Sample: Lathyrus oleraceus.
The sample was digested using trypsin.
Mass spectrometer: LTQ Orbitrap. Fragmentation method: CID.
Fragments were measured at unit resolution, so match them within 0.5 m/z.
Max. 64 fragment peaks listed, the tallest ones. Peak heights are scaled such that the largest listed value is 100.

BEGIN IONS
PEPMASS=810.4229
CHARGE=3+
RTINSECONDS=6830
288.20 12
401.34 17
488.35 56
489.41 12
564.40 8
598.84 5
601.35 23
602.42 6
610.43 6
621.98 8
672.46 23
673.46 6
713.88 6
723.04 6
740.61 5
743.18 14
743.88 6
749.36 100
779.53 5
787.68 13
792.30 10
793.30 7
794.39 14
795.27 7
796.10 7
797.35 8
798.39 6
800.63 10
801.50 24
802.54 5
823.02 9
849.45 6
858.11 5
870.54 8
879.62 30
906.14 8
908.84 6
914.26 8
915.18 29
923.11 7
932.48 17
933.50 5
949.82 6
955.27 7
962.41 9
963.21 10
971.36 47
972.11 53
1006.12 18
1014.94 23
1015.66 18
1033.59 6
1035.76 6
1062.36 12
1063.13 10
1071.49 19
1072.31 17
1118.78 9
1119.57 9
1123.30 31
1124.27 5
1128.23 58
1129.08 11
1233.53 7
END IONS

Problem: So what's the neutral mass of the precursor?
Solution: 2428.247 Da = 3 × (m/z − 1.00728).

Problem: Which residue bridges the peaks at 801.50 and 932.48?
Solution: The residue matching the gap of 130.98 is methionine (M), residue mass 131.04.

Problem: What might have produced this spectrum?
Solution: {"LAPENRLPAAYDDAMEALSLIR": 0.99}

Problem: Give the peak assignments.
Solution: y2 288.20; y3 401.34; y4 488.35; y5 601.35; y6 672.46; y7 801.50; y8 932.48; y11 1233.53; y20 2+ 1123.30; b7 794.39; b10 1033.59; b11 2+ 598.84; b13 2+ 713.88; b16 2+ 879.62; b17 2+ 915.18; b18 2+ 971.36; b19 2+ 1014.94; b20 2+ 1071.49; b21 2+ 1128.23; b16-H2O 2+ 870.54; b19-H2O 2+ 1006.12; b14 2+ or y20 3+ 749.36; b9 or b18-H2O 2+ 962.41; y4 iso1 489.41; y5 iso1 602.42; y6 iso1 673.46; b7 iso1 795.27; y7 iso1 802.54; y8 iso1 933.50

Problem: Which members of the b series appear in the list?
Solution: b7, b10, b11, b13, b16, b17, b18, b19, b20 and b21.

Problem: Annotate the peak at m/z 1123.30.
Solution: Peak m/z 1123.30 -> y20 2+: the last 20 residues (PENRLPAAYDDAMEALSLIR), charge 2+.